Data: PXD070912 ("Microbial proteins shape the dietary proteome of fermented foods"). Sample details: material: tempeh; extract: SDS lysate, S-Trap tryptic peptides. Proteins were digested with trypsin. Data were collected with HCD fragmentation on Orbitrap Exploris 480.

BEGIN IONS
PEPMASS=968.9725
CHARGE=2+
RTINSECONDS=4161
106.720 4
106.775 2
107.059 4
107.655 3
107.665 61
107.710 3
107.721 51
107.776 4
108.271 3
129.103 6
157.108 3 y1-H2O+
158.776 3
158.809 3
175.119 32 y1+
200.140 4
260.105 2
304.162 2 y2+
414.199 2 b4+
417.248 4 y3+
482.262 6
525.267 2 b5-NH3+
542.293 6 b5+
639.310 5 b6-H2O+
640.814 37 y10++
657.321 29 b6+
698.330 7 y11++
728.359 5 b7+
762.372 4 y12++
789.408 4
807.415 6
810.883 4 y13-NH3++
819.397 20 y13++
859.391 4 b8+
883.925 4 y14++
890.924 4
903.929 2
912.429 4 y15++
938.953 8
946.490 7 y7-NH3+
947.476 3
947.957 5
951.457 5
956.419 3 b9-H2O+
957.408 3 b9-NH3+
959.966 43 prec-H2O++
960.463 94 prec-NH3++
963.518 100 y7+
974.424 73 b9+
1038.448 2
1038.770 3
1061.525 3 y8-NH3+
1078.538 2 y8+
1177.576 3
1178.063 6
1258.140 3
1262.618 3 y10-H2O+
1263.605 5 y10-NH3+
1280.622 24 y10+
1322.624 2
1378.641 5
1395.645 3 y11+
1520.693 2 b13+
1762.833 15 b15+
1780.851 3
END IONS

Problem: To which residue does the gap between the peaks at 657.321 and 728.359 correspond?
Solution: Subtraction gives 71.038, which matches the residue mass of alanine (A) (71.037).

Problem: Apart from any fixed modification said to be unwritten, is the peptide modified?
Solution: No, there is none to report.

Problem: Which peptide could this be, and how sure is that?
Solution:
#1 IGENKDAMDGWFRLER, probability 0.99

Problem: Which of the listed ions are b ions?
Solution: b4, b5, b6, b7, b8, b9, b13 and b15.